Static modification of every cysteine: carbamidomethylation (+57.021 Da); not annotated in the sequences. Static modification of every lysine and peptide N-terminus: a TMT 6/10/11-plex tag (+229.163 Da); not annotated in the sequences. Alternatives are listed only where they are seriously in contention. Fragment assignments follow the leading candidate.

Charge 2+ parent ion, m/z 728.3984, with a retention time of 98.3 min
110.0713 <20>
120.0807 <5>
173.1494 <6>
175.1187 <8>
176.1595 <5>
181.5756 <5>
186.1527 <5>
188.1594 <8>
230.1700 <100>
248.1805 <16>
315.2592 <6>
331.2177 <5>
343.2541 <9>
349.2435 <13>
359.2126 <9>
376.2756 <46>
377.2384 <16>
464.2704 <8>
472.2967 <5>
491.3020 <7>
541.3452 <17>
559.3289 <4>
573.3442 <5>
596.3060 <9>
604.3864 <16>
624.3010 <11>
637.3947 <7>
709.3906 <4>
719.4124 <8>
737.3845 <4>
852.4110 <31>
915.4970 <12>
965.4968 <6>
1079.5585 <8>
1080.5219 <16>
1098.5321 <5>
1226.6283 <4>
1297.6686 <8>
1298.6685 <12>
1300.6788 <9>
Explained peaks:
ion	m/z
y1	376.2756
y2	491.3020
y3	604.3864
y4	719.4124
y7	1079.5585
b1	377.2384
b2	464.2704
b3	624.3010
b4	737.3845
b5	852.4110
b6	965.4968
b7	1080.5219
a1	349.2435
a3	596.3060
a4	709.3906
imm(F)	120.0807
cleaved tag	230.1700
Top candidate: FSCLDLDK
Confidence in the match: 99%
Modified residues: only the fixed ones | Calculated monoisotopic mass: 1454.7845 Da | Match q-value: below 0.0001 | Protein match: Vacuolar protein sorting-associated protein 8 homolog (Vps8, Q0P5W1) | Protein's organism: Mus musculus | Order taken from the database: none

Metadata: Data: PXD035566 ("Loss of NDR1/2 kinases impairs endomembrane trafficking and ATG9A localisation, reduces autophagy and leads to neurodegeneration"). The specimen is from Mus musculus. Sample conditions: strain: C57BL/6J background; material: hippocampus; time: postnatal day 20; extract: total proteome (phospho-enrichment flow-through), high-pH reversed-phase fraction; tmt mix: 5 control and 5 Ndr1/2 double knockout hippocampi; fraction: high-pH fraction 4. Protease used: trypsin. Fragmentation: HCD; instrument: Orbitrap Eclipse.